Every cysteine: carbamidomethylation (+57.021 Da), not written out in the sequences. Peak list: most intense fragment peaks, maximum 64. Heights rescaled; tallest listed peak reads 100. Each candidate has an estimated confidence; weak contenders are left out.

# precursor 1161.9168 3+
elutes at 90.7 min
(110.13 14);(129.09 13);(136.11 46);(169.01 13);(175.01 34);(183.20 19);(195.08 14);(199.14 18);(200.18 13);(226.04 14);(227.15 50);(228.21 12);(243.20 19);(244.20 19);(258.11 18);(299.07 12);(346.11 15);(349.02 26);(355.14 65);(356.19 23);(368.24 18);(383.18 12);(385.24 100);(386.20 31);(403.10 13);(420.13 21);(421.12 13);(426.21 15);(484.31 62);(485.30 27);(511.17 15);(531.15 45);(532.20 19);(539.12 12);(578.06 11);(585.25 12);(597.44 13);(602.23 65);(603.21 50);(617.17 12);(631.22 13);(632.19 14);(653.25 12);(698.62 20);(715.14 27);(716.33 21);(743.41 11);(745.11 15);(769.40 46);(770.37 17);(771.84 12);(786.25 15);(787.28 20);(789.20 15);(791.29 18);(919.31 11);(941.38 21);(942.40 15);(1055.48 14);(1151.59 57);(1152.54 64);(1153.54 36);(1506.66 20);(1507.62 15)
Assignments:
ion	m/z
y1 +R	175.01
y3 +PI	385.24
y4 +V	484.31
y5 +I	597.44
y5++	299.07
y7 +AT	769.40
y9 +GD	941.38
y11 +PL	1151.59
b3 +(-17.03)-QAY	346.11
b4 +G	403.10
b5 +Q	531.15
b6 +A	602.23
b7 +L	715.14
b8 +A	786.25
y3-NH3	368.24
b6-NH3	585.25
immonium H	110.13
immonium Y	136.11
y3 M+1	386.20
y4 M+1	485.30
b5 M+1	532.20
y7 M+1	770.37
y9 M+1	942.40
Assignment: (-17.03)-QAYGQALAMYHGQTYQIAPEQPLGDATIVPIR
Match probability: 0.99
Modified residues: cyclisation to pyroglutamate on the N-terminus
Monoisotopic mass: 3482.7293 Da
Intensity explained: 47%
Residues whose order the peaks leave open: Q1-Y3, M9-Q21, P22-L23, G24-D25, A26-T27, P30-I31

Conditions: Sample organism: Salmonella phage SPN3US. Sample details: material: cells; medium: M9CA medium with glucose. Digested with trypsin. Which instrument? Orbitrap Fusion Lumos. Expect fragment mass errors of up to 0.5 m/z.